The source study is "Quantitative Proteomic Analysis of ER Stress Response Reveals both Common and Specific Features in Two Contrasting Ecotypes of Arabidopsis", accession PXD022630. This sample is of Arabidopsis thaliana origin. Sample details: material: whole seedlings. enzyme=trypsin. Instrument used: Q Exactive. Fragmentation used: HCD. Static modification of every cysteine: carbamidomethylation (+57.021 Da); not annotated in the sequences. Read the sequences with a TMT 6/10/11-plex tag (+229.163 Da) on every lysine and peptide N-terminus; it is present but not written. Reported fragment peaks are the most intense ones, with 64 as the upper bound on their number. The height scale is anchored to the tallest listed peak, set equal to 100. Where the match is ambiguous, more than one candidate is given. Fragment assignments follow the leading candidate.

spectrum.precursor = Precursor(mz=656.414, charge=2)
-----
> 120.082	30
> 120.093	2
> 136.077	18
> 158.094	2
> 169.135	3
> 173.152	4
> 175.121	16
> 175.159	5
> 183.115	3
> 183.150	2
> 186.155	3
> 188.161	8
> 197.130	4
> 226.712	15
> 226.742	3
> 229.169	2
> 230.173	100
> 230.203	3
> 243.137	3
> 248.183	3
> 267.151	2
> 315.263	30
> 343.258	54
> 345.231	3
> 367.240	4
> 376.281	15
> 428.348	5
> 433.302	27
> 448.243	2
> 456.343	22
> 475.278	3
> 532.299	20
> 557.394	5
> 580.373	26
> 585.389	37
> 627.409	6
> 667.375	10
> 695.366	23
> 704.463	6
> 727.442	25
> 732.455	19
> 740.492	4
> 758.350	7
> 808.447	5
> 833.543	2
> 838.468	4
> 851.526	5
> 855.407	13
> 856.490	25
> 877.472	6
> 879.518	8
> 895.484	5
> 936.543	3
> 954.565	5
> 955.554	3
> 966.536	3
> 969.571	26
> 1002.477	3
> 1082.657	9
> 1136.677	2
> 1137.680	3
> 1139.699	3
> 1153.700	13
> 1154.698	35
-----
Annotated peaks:
376.281 y1 +K
433.302 y2 +G
580.373 y3 +F
727.442 y4 +F
856.490 y5 +E
969.571 y6 +I
343.258 b1 +L
456.343 b2 +I
585.389 b3 +E
732.455 b4 +F
879.518 b5 +F
936.543 b6 +G
838.468 y5-H2O
315.263 a1
428.348 a2
557.394 a3
704.463 a4
851.526 a5
243.137 int IE
120.082 immonium F
230.173 whole tag
Candidate peptides:
#1 LIEFFGK (0.99)
Mods: only the fixed ones
Chemical formula: C59[13C]8H104N10[15N]2O14
Theoretical neutral mass: 1310.8004 Da
Explained intensity: 62%
Backbone bonds with an ion: 6 of 6
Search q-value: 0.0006
Stretches of unproven order: none
Probably mixed in: SGTGYLSAFPSSFFDR, 3+, precursor 656.67. Ions: y1 175.121, b3 475.278, b4 532.299, b5 695.366, y6 758.350, b6 808.447, y7 855.407, b7 895.484, y8 1002.477